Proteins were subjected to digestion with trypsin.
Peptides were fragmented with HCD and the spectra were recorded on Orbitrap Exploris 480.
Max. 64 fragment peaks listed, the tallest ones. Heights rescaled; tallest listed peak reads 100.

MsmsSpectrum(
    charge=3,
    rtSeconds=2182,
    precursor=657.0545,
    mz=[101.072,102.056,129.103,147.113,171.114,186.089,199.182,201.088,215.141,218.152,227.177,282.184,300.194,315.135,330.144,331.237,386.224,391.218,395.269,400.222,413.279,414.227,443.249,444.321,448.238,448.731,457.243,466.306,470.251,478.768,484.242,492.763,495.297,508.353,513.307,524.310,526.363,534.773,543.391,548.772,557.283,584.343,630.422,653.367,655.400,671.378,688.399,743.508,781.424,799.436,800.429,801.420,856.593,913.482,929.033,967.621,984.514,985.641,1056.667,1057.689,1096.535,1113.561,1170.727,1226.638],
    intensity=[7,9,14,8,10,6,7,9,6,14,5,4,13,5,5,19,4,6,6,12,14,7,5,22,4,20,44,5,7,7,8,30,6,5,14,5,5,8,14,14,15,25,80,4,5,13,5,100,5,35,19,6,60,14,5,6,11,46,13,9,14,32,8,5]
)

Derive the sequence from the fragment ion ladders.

Precursor m/z 657.0545, charge 3+, neutral mass 1968.142 Da.

With water plus a proton (19.018) as the starting point, the y ladder from the C-terminus reads:
y1 147.113: +128.095 = K
y2 218.152: +71.039 = A
y3 331.237: +113.085 = L/I
y4 444.321: +113.084 = L/I
y5 543.391: +99.070 = V
y6 630.422: +87.031 = S
y7 743.508: +113.086 = L/I
y8 856.593: +113.085 = L/I
y9 985.641: +129.048 = E
y10 1056.667: +71.026 = A
y11 1170.727: +114.060 = N
Last y -> MH+ (whole peptide): 798.42 = a gap of unknown composition

Beginning at a proton (1.007), read the b ions from the N-terminus:
b2 171.114: +170.107 = a gap that fits A + V, or G + L/I (order open)
b 513.307: +342.193 = a gap that fits R + W (order open)
b 584.343: +71.036 = A
b 671.378: +87.035 = S
b 799.436: +128.058 = Q
b 913.482: +114.046 = N
b 984.514: +71.032 = A
b 1113.561: +129.047 = E
b 1226.638: +113.077 = L/I

The steps fix [gap 170.107][gap 342.193]ASQNAELLSVLLAK, where a mass stands for residues that they leave open. Each L may be isoleucine.

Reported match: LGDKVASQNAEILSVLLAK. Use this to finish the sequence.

LG weighs 170.106, for the gap of 170.107.
DKV weighs 342.190, for the gap of 342.193.
The whole peptide comes to 1968.126 Da, against 1968.142 measured.

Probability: 99%
Fragment matches: y7 at 743.508, y6 at 630.422, y8 at 856.593, y9 at 985.641, b9^2 at 457.243, b8 at 799.436, b11 at 1113.561, b10^2 at 492.763, b6 at 584.343, y4 at 444.321, b9-17^2 at 448.731, y3 at 331.237, b11^2 at 557.283, y2 at 218.152, b9 at 913.482, int. ILSV at 413.279, b11-17^2 at 548.772, b11-17 at 1096.535, y5 at 543.391, b5 at 513.307, y1-18 at 129.103, int. LSV at 300.194, b7 at 671.378, y10 at 1056.667, b8^2 at 400.222, b10 at 984.514, b2 at 171.114, immonium E at 102.056, int. AE at 201.088, y11 at 1170.727, y1 at 147.113, int. IL-28 at 199.182, immonium Q at 101.072, int. NA at 186.089, y9-18 at 967.621, b8-18^2 at 391.218, b5-18 at 495.297, b12 at 1226.638, int. IL at 227.177, int. SQN at 330.144, y5-17 at 526.363, int. NAE at 315.135, b8-18 at 781.424, b9-18^2 at 448.238, int. LSV-18 at 282.184, b7-18 at 653.367